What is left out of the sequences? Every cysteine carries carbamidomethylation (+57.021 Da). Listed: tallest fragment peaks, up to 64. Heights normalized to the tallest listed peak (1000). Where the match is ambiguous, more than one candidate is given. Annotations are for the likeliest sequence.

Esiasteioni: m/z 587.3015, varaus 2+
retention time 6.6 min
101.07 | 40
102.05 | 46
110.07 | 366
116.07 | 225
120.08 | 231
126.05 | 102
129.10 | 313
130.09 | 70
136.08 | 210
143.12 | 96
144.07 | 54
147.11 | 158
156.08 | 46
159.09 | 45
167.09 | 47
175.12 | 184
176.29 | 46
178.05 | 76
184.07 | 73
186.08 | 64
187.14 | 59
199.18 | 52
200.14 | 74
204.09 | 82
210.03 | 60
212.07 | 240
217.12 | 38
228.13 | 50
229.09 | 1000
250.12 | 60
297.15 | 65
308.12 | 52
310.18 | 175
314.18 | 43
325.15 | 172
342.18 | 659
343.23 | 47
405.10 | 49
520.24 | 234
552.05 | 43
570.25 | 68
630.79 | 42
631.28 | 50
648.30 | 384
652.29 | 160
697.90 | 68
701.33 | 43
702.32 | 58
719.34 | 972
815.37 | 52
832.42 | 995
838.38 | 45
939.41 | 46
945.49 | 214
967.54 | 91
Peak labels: 175.12 (y1) | 520.24 (y5) | 648.30 (y6) | 719.34 (y7) | 832.42 (y8) | 229.09 (b2) | 342.18 (b3) | 631.28 (y6-NH3) | 701.33 (y7-H2O) | 702.32 (y7-NH3) | 212.07 (b2-NH3) | 325.15 (b3-NH3) | 314.18 (a3) | 200.14 (internal NL-CO) | 228.13 (internal NL) | 101.07 (immonium Q)
Peptide matches:
1) NNLLAQSNSGR 99%
Theoretical neutral mass: 1172.5898 Da
Mass error: -1.1 ppm
Protein: Transmembrane protein (DDB_G0288293, Q54J51)
Organism: Dictyostelium discoideum
Measured neutral mass: 1172.588 Da

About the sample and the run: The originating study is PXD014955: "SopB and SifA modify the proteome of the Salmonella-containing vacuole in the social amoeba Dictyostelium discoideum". Organisms in this study: Dictyostelium discoideum and Salmonella enterica subsp. enterica serovar Typhimurium str. 14028S. Sample details: fraction: gel slice 2. Digestion: trypsin. Data were collected with HCD fragmentation on Q Exactive.